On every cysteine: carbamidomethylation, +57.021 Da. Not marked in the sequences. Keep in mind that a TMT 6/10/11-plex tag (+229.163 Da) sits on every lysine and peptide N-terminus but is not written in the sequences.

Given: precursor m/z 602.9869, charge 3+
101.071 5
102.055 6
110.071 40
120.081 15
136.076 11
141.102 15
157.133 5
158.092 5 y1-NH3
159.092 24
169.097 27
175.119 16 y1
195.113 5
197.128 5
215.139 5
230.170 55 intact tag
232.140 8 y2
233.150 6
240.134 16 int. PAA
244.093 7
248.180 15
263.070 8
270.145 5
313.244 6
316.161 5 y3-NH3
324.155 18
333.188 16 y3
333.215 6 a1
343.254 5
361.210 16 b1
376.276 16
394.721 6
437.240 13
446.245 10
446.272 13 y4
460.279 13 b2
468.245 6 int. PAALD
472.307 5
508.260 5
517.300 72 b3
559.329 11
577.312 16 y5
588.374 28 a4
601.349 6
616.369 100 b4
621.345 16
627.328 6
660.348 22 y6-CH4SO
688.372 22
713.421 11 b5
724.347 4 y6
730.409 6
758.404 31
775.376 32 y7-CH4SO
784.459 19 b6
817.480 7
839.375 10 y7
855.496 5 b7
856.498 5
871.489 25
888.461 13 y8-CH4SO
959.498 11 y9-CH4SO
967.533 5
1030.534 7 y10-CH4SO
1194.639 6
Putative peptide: MVGVPAALDM(ox)MLTGR
How sure: fairly confident, 95%
Formula: C74[13C]4H136N19[15N]O22S3
Theoretical neutral mass: 1805.9405 Da
Intensity explained: 55%
Cleavages seen: 14 of 14
From protein: Trifunctional enzyme subunit alpha, mitochondrial (HADHA, P40939)
Observed mass: 1805.939 Da

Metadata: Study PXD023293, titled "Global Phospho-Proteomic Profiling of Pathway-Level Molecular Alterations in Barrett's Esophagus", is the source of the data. Species of origin: Homo sapiens. Recorded for this sample: material: esophageal biopsy; multiplexed: Barrett's esophagus, paired adjacent normal and non-Barrett's control biopsies. Protein cleavage by trypsin. The mass spectrometer was Q Exactive HF-X. Fragments with a clear isotope pattern were recalculated as singly charged ions.